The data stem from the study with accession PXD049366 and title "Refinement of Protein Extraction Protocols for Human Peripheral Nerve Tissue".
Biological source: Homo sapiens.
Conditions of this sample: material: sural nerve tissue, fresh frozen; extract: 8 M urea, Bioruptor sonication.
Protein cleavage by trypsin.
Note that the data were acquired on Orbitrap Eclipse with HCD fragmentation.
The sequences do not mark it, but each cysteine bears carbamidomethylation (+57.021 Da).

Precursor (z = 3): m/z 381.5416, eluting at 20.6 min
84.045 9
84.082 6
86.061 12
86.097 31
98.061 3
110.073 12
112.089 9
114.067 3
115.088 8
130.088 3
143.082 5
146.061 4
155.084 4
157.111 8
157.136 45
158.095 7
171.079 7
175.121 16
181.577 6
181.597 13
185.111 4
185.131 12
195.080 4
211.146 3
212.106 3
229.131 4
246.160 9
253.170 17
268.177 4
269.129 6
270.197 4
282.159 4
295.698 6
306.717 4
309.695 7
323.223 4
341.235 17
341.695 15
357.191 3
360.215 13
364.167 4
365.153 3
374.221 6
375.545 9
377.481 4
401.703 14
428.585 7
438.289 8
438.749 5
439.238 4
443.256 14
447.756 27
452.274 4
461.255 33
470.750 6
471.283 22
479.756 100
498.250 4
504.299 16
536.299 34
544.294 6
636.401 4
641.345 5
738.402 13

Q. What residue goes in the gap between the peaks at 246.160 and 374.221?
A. A gap of 128.061 fits glutamine (Q), residue mass 128.059.

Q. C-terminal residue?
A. Arginine (R).

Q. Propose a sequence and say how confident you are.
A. ALRPPM[Oxidation]SQAR
Certainty: secure
Runners-up: -

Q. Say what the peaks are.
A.
175.121 → y1
246.160 → y2
374.221 → y3
461.255 → y4
401.703 → y7++
479.756 → y8++
536.299 → y9++
185.131 → b2
341.235 → b3
438.289 → b4
268.177 → b5++
341.695 → b6++
157.111 → y1-H2O
158.095 → y1-NH3
229.131 → y2-NH3
357.191 → y3-NH3
544.294 → y5-CH4SO
641.345 → y6-CH4SO
738.402 → y7-CH4SO
447.756 → y8-CH4SO++
470.750 → y8-H2O++
504.299 → y9-CH4SO++
323.223 → b3-H2O
157.136 → a2
360.215 → precursor-CH4SO+++
375.545 → precursor-H2O+++
270.197 → internal-LR
84.045 → imm. Q-NH3
86.097 → imm. L/I
112.089 → imm. R-NH3

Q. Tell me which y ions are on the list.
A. y1, y2, y3, y4, y7, y8 and y9.